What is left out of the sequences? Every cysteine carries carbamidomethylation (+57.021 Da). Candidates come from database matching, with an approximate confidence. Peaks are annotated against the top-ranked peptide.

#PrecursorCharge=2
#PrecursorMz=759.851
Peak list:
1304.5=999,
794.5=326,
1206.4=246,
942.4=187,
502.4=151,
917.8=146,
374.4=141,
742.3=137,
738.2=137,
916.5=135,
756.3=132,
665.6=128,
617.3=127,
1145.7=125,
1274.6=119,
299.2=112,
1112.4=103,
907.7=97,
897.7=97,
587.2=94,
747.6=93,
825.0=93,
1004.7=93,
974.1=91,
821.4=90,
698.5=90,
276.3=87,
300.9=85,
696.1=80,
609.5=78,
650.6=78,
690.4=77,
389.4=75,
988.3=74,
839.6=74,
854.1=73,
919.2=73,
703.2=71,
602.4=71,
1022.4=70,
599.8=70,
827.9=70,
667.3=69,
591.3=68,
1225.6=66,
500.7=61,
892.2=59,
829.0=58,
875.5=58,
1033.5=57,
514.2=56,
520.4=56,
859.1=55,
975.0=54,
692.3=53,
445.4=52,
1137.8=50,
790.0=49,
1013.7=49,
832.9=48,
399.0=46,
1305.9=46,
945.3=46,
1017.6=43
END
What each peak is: y2 +EK (276.3) | y3 +I (389.4) | y4 +L (502.4) | y5 +Y (665.6) | y6 +E (794.5) | y7 +L (907.7) | y9 +DD (1137.8) | y10 +S(ph) (1304.5) | b8 (1017.6) | y8-H2O (1004.7) | b5-H3PO4 (514.2) | b7-H3PO4 (756.3) | b9-H2O (1112.4) | b10-H3PO4 (1145.7) | b10-H2O (1225.6) | b11-H3PO4 (1274.6)
Candidates, best first: {"TIS(ph)DDLEYLIEK": "fairly confident, 90%", "T(ph)ISDDLEYLIEK": "doubtful, 10%"}
The peaks do not settle the modification site.
PTMs: phosphorylation on S3 | Matched intensity: 40% | Cleavages seen: 8 of 11 | Order not shown by the fragments: T1-I2, E11-K12

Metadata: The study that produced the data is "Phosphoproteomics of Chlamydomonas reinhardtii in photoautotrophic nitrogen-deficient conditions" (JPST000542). Sample conditions: organism: Chlamydomonas reinhardtii; material: cells; genotype: wild type; medium: photoautotrophic, nitrogen-deficient, air with 5% CO2. The protease used was trypsin. The experiment used LTQ Orbitrap as its mass spectrometer. The fragment scans are low resolution (about ±0.5 m/z).